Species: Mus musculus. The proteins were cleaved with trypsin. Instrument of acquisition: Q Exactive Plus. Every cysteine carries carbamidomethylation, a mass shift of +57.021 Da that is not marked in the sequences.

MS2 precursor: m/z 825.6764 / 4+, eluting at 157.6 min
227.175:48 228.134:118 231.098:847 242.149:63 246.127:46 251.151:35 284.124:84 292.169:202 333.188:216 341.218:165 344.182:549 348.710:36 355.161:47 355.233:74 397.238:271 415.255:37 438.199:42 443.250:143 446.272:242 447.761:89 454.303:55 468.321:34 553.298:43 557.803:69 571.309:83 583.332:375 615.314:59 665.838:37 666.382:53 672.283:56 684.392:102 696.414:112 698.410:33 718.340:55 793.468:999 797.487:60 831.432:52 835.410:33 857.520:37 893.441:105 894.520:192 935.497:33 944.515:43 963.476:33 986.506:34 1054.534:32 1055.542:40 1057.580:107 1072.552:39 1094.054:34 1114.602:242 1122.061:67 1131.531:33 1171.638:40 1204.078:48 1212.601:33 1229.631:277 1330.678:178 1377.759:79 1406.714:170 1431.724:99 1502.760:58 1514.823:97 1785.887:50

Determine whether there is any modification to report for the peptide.
Yes, specifically deamidation on N20.

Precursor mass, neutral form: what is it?
First m/z − 1.00728, then × 4: 3298.676 Da.

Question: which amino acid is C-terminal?
Arginine, R.

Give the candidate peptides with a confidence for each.
TEIVQLLLQHMAHPDAATTN[Deamidated]GYTPLHISAR
P(correct): 0.99

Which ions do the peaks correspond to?
227.175 [internal LL] | 228.134 [internal VQ] | 231.098 [b2] | 242.149 [internal QL] | 251.151 [internal LH] | 284.124 [internal PDA] | 292.169 [y5^2] | 333.188 [y3] | 341.218 [internal IVQ] | 344.182 [b3] | 348.710 [y6^2] | 355.161 [internal PDAA] | 355.233 [internal QLL] | 397.238 [y7^2] | 415.255 [a4] | 443.250 [b4] | 446.272 [y4] | 447.761 [y8^2] | 454.303 [internal IVQL] | 468.321 [internal QLLL] | 553.298 [b5-18] | 557.803 [y10^2] | 571.309 [b5] | 583.332 [y5] | 615.314 [y11^2] | 665.838 [y12^2] | 666.382 [b6-18] | 684.392 [b6] | 696.414 [y6] | 793.468 [y7] | 893.441 [y17^2] | 894.520 [y8] | 1057.580 [y9] | 1114.602 [y10] | 1122.061 [b21^2] | 1131.531 [y21^2] | 1212.601 [y11-17] | 1229.631 [y11] | 1330.678 [y12] | 1377.759 [b12] | 1431.724 [y13] | 1502.760 [y14] | 1514.823 [b13] | 1785.887 [y17]

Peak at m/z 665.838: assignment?
The ion observed at m/z 665.838 is y12^2. It represents the last 12 residues (TNGYTPLHISAR), charge 2+.

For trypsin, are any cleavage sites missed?
No missed sites.

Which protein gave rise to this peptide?
Ankyrin-2 (Ank2, Q8C8R3), residues 510 to 539.

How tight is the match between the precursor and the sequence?
The calculated m/z is 825.6765, so the error is -0.1 ppm.